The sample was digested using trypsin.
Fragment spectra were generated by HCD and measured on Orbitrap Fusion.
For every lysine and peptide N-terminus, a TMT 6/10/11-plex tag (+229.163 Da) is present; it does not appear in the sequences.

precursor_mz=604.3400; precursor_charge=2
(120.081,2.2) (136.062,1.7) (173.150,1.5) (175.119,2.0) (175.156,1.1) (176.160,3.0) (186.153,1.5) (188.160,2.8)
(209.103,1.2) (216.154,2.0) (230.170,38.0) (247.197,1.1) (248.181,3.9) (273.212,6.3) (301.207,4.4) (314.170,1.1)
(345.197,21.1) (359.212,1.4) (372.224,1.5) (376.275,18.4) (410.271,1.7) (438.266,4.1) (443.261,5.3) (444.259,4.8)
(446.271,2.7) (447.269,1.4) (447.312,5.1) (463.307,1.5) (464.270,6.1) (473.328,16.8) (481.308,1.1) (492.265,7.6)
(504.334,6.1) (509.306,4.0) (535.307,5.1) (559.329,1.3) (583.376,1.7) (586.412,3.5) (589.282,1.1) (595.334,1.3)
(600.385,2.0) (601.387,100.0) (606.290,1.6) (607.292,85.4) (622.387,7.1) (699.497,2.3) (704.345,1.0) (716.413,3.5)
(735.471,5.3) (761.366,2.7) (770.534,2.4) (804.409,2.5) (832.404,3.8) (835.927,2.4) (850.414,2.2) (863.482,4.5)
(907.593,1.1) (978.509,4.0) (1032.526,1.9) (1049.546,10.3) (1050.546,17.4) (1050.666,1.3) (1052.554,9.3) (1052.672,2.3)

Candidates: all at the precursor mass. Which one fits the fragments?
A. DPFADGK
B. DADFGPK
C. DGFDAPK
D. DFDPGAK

DFDPGAK, choice D. b and y ions matched: 4 for A, 5 for B, 5 for C and 12 for D.

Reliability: near certain, 99%
Peaks accounted for: 376.275 y1, 447.312 y2, 504.334 y3, 601.387 y4, 716.413 y5, 863.482 y6, 345.197 b1, 492.265 b2, 607.292 b3, 704.345 b4, 761.366 b5, 832.404 b6, 583.376 y4-H2O, 589.282 b3-H2O, 464.270 a2, 804.409 a6, 595.334 prec-H2O++, 120.081 imm F, 230.170 whole tag